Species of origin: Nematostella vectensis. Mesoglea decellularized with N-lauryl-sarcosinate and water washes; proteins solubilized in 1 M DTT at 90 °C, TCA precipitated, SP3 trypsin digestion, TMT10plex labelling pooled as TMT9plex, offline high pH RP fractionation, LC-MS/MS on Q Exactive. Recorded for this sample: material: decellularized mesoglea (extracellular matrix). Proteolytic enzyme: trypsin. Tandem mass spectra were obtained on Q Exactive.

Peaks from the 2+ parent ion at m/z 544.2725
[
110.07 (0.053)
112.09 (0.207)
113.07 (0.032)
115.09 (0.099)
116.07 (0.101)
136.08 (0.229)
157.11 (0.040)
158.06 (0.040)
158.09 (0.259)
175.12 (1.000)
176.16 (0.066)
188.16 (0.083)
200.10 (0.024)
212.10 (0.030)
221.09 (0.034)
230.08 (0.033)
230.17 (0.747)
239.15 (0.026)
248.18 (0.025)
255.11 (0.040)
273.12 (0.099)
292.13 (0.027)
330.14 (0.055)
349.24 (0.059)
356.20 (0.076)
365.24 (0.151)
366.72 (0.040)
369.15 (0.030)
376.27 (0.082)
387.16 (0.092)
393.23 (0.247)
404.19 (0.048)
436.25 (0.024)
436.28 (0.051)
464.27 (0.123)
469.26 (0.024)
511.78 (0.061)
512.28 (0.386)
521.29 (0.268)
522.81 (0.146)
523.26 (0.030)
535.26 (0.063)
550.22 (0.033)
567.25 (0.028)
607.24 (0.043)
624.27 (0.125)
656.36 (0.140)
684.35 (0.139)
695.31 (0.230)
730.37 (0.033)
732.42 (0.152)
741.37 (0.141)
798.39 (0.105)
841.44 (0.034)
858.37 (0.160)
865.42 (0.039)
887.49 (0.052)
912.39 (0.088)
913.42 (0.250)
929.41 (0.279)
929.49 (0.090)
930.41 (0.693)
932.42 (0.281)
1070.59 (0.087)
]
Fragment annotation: 175.12 is y1 | 404.19 is y4 | 567.25 is y5 | 624.27 is y6 | 695.31 is y7 | 393.23 is b1 | 464.27 is b2 | 521.29 is b3 | 684.35 is b4 | 741.37 is b5 | 798.39 is b6 | 913.42 is b7 | 157.11 is y1-H2O | 158.09 is y1-NH3 | 273.12 is y2-NH3 | 330.14 is y3-NH3 | 387.16 is y4-NH3 | 550.22 is y5-NH3 | 607.24 is y6-NH3 | 365.24 is a1 | 436.28 is a2 | 656.36 is a4 | 535.26 is p-H2O++ | 221.09 is int(GY) | 230.08 is int(GGD) | 292.13 is int(AGY) | 112.09 is imm(R-NH3) | 136.08 is imm(Y) | 230.17 is tag ion
Match: (+229.16)-YAGYGGDR
Certainty: 0.99
Share of listed intensity explained: 58% | Bonds covered: 7 of 7 | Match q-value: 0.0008 | From protein: RRM domain-containing protein (NEMVEDRAFT_v1g238031, A7RG78) | Position in protein: 290-297